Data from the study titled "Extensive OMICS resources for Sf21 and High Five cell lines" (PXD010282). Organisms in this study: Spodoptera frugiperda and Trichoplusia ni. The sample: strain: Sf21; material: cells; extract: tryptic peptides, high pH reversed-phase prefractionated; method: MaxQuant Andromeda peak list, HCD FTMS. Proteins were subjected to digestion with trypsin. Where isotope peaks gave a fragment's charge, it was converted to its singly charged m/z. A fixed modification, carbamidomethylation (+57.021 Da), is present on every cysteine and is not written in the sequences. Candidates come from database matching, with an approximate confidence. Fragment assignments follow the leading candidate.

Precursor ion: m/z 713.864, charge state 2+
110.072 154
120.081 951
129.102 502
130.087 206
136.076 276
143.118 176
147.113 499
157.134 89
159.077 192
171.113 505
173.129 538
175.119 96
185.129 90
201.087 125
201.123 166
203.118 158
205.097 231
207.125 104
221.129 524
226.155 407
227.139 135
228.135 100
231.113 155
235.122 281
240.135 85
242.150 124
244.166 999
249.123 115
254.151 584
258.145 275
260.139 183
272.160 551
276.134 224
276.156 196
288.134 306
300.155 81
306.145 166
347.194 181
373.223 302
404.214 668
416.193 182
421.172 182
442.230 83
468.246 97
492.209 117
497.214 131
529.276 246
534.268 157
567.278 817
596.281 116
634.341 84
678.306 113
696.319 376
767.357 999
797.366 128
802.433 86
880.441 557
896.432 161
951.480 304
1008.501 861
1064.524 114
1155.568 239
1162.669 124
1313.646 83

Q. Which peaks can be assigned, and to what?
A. y(1) (147.113); y(2) (276.156); y(3) (347.194); y(4) (404.214); y(5) (567.278); y(6) (696.319); y(7) (767.357); y(8) (880.441); y(9) (951.480); y(10) (1008.501); y(11) (1155.568); y(13) (1313.646); b(2) (171.113); b(3) (272.160); y(1)-H2O (129.102); y(1)-NH3 (130.087); y(2)-H2O (258.145); y(6)-H2O (678.306); b(3)-H2O (254.151); b(6)-H2O (529.276); a(2) (143.118); a(3) (244.166); int(AI-CO) (157.134); int(GT) (159.077); int(AI) (185.129); int(AE) (201.087); int(FG) (205.097); int(TF-CO) (221.129); int(TF-H2O) (231.113); int(GAI) (242.150); int(TF) (249.123); int(FGA) (276.134); int(GTF-H2O) (288.134); int(GTF) (306.145); int(AEYG) (421.172); imm F (120.081); imm Y (136.076)

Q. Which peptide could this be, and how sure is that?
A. LGTFGAIAEYGAEK, confident

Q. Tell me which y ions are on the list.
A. y1, y2, y3, y4, y5, y6, y7, y8, y9, y10, y11 and y13.